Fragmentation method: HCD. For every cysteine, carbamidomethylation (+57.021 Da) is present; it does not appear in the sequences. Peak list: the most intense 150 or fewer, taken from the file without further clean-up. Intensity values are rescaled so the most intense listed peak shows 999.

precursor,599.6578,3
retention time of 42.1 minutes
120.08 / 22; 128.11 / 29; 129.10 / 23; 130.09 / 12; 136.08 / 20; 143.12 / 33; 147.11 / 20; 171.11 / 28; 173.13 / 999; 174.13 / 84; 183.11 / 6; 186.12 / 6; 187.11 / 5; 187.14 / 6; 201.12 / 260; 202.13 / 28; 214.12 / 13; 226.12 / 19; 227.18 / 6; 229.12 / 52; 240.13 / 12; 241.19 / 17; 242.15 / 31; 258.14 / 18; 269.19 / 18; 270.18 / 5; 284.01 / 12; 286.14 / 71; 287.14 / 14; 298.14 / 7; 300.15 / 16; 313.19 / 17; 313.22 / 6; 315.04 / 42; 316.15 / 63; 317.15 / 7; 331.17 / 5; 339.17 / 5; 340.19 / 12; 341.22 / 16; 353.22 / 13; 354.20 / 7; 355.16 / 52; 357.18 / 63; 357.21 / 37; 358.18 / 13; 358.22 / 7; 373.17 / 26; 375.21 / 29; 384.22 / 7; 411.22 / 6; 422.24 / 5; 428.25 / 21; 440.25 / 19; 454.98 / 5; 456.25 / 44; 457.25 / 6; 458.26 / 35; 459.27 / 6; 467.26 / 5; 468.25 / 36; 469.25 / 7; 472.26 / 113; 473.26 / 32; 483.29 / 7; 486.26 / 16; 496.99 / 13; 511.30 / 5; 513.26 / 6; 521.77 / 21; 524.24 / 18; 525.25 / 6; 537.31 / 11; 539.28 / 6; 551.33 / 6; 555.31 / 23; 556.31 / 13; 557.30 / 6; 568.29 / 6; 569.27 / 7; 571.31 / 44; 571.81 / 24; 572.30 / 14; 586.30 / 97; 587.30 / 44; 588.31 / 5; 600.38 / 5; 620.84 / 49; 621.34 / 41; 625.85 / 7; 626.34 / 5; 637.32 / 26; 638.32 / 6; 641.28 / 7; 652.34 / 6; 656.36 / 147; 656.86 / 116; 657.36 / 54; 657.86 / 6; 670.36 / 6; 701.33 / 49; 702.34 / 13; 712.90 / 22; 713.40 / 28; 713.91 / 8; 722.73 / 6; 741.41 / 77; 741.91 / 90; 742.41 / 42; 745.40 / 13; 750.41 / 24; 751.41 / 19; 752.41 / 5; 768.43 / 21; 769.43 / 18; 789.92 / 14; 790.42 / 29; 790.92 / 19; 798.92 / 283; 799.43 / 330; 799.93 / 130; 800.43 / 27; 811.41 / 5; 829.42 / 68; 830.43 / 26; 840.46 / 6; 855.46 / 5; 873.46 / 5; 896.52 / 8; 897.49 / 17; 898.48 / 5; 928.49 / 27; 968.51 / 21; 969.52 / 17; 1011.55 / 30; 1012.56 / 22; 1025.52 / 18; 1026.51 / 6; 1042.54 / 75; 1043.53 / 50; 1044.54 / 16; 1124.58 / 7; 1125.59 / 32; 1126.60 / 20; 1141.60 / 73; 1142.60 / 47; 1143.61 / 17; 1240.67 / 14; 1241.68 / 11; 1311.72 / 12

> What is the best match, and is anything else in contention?
SLDGLAVVNVKDNPPMK
P(correct): 0.99

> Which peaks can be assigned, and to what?
mz,ion
129.10,y1-H2O
130.09,y1-NH3
143.12,int. GL-CO
147.11,y1
171.11,int. GL
173.13,a2
174.13,a2+i
183.11,b2-H2O
186.12,int. VN-CO
201.12,b2
202.13,b2+i
214.12,int. VN
229.12,int. LD
242.15,int. GLA
270.18,int. AVV
286.14,int. LDG
287.14,int. LDG+i
298.14,b3-H2O
313.19,int. VVN
316.15,b3
317.15,b3+i
341.22,int. GLAV
355.16,b4-H2O
357.18,int. DGLA
358.18,int. DGLA+i
373.17,b4
375.21,y3
458.26,a5
459.27,a5+i
468.25,b5-H2O
469.25,b5-H2O+i
472.26,y4
473.26,y4+i
486.26,b5
513.26,y9-NH3^2
521.77,y9^2
539.28,b6-H2O
569.27,y5-NH3
571.31,y10^2
571.81,y10^2+i
586.30,y5
587.30,y5+i
588.31,y5+2i
620.84,y11^2
621.34,y11^2+i
656.36,b7
657.36,b7+i
701.33,y6
702.34,y6+i
712.90,y13^2
713.40,y13^2+i
713.91,y13^2+2i
741.41,y14^2
741.91,y14^2+i
742.41,y14^2+2i
789.92,y15-H2O^2
790.42,y15-NH3^2
790.92,y15-NH3^2+i
798.92,y15^2
799.43,y15^2+i
799.93,y15^2+2i
800.43,y15^2+3i
811.41,y7-H2O
829.42,y7
830.43,y7+i
855.46,y16^2
928.49,y8
1042.54,y9
1043.53,y9+i
1044.54,y9+2i
1124.58,y10-NH3
1141.60,y10
1142.60,y10+i
1143.61,y10+2i
1240.67,y11
1241.68,y11+i
1311.72,y12

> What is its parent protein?
Exocyst complex component 8 (EXOC8, Q8IYI6), residues 232 to 248.